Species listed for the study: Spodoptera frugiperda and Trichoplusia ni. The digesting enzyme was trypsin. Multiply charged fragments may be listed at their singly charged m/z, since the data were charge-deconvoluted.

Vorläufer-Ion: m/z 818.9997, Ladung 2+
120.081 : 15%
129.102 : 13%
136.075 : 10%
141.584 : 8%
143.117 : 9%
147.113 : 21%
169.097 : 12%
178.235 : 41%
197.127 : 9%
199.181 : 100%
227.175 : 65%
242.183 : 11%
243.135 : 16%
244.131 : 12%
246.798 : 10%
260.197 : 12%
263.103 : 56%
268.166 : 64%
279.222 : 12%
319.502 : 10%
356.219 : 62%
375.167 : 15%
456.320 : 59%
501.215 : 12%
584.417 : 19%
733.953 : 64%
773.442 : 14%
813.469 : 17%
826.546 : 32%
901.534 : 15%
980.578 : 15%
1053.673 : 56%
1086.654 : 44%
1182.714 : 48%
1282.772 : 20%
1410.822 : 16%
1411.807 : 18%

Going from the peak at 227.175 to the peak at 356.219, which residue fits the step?
Taking the difference yields 129.044, in agreement with glutamate (E), residue mass 129.043.

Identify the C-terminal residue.
Residue: lysine (K).

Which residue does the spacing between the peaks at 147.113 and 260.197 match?
For a gap of 113.084, the match is leucine or isoleucine (L/I), with residue mass 113.084.

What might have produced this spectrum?
#1 LIEVENIELKPVLK, 99%

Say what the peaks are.
147.11 y1; 260.20 y2; 456.32 y4; 584.42 y5; 826.55 y7; 1053.67 y9; 1182.71 y10; 1410.82 y12; 227.18 b2; 356.22 b3; 129.10 y1-H2O; 199.18 a2; 197.13 int(PV); 243.14 int(IE)

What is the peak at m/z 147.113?
The peak at m/z 147.113 comes from y1, that is, the last residue (K), charge 1+.

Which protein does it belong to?
DNA-directed RNA polymerase I subunit RPA49-like (LOC113491633, A0A7E5V891, Trichoplusia ni), residues 84 to 97.

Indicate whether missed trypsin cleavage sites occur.
It has none.

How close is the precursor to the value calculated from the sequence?
A theoretical m/z of 818.9978 puts the error at +2.3 ppm.